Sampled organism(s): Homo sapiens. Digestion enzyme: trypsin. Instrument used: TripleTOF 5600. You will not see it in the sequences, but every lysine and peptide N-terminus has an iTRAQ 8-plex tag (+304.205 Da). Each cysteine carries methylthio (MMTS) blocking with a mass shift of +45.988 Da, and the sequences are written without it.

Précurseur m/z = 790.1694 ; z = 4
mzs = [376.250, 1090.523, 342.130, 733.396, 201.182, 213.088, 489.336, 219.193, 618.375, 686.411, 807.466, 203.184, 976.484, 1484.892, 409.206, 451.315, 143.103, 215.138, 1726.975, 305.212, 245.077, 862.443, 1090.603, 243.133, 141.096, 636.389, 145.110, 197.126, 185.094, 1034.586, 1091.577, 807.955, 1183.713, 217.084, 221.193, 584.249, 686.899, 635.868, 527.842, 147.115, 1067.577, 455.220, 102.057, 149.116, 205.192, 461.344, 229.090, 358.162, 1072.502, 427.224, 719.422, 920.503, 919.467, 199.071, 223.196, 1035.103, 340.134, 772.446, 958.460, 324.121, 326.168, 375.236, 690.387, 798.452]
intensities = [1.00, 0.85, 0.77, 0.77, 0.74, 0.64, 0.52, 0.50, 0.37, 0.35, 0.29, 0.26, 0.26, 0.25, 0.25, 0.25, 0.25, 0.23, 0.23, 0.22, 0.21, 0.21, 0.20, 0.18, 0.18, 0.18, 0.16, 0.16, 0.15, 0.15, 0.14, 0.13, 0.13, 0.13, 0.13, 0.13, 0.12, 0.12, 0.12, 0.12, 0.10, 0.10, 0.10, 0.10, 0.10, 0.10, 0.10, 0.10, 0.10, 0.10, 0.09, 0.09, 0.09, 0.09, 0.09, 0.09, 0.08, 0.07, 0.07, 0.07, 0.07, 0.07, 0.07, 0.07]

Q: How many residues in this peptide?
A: It has 21 residues.

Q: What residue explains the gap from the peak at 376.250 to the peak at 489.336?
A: A gap of 113.086 fits leucine or isoleucine (L/I), residue mass 113.084.

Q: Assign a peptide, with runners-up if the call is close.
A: AIEDEGGNPDEIEITSEGNKK
Chance of being right: 99%

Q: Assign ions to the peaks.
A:
451.32  y1
527.84  y4++
1183.71  y5
686.41  y7++
1484.89  y8
807.47  y9++
1034.59  y13++
1091.58  y14++
376.25  b1
489.34  b2
618.38  b3
733.40  b4
862.44  b5
919.47  b6
976.48  b7
1090.52  b8
798.45  y9-H2O++
958.46  b7-H2O
1072.50  b8-H2O
461.34  a2
197.13  internal IT-H2O
213.09  internal PD
215.14  internal IT
243.13  internal IE
245.08  internal ED
342.13  internal PDE
358.16  internal IED
305.21  tag ion

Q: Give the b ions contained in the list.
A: b1, b2, b3, b4, b5, b6, b7 and b8.